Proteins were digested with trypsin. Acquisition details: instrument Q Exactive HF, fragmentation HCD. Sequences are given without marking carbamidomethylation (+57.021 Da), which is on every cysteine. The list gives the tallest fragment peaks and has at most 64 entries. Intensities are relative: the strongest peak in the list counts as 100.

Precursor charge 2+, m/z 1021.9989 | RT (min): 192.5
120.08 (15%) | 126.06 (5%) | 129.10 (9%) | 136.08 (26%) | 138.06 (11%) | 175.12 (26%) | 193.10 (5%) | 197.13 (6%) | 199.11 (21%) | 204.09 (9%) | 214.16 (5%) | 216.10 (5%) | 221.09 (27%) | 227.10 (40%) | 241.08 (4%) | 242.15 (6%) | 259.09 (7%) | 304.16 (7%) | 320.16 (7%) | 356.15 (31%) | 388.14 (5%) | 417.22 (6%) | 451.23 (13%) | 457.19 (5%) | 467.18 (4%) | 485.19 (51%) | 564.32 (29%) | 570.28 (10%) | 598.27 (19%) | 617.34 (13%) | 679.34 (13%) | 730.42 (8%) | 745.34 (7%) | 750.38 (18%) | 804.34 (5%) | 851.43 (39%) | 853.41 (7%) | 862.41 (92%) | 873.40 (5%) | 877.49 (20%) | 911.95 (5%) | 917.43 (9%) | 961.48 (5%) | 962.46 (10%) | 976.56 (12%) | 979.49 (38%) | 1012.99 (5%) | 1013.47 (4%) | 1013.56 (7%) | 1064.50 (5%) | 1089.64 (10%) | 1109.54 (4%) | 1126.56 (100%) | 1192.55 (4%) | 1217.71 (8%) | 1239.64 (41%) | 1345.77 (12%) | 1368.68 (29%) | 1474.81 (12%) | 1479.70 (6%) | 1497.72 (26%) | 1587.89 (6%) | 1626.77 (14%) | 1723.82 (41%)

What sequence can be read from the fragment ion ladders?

The precursor ion (m/z 1021.9989, charge 2+) has a neutral mass of 2041.983 Da.

With water plus a proton (19.018) as the starting point, the y ladder from the C-terminus reads:
y1 175.12: +156.10 = R
y2 304.16: +129.04 = E
y3 451.23: +147.07 = F
y4 564.32: +113.09 = L/I
y5 679.34: +115.02 = D
y6 750.38: +71.04 = A
y7 851.43: +101.05 = T
y8 979.49: +128.06 = Q
y9 1126.56: +147.07 = F
y10 1239.64: +113.08 = L/I
y11 1368.68: +129.04 = E
y12 1497.72: +129.04 = E
y13 1626.77: +129.05 = E
y14 1723.82: +97.05 = P
Gap from the last y ion to MH+: 319.17 = a gap that may be R + Y (this step gives no order)

b fragments, read from the N-terminus, starting with one proton (1.007):
b2 221.09: +220.08 = a gap that may be G + Y (this step gives no order)
b3 320.16: +99.07 = V
b? 804.34: +484.18 = a gap (residues unknown)
b? 917.43: +113.09 = L/I
b? 1064.50: +147.07 = F
b? 1192.55: +128.05 = Q

So far the sequence reads [220.08]VPEEELFQTADLFER, with masses in place of the unread parts. Mass does not tell L from I, so L stands for either.

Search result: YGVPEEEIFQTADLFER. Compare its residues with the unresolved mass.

YG weighs 220.085, for the gap of 220.08.
Whole peptide: calculated 2041.963 Da, measured 2041.983.

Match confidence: 0.99
Annotation: 120.08 = imm(F); 136.08 = imm(Y); 175.12 = y1; 193.10 = a2; 197.13 = int(VP); 199.11 = int(PE-CO); 221.09 = b2; 227.10 = int(PE); 241.08 = int(EE-H2O); 259.09 = int(EE); 304.16 = y2; 320.16 = b3; 356.15 = int(PEE); 388.14 = int(EEE); 451.23 = y3; 485.19 = int(PEEE); 564.32 = y4; 598.27 = int(PEEEI); 679.34 = y5; 745.34 = int(PEEEIF); 750.38 = y6; 804.34 = b7; 851.43 = y7; 853.41 = y14-H2O²⁺; 862.41 = y14²⁺; 911.95 = y15²⁺; 917.43 = b8; 961.48 = y8-H2O; 962.46 = y8-NH3; 979.49 = y8; 1012.99 = parent-H2O²⁺; 1013.47 = parent-NH3²⁺; 1064.50 = b9; 1109.54 = y9-NH3; 1126.56 = y9; 1192.55 = b10; 1239.64 = y10; 1368.68 = y11; 1497.72 = y12; 1626.77 = y13; 1723.82 = y14
Probably mixed in: QLSQLEQQLVFLSLGNAR/2 at m/z 1022.57, with 242.15 = b2; 417.22 = y4; 617.34 = y6; 730.42 = y7; 877.49 = y8; 976.56 = y9; 1089.64 = y10; 1217.71 = y11; 1345.77 = y12; 1474.81 = y13; 1587.89 = y14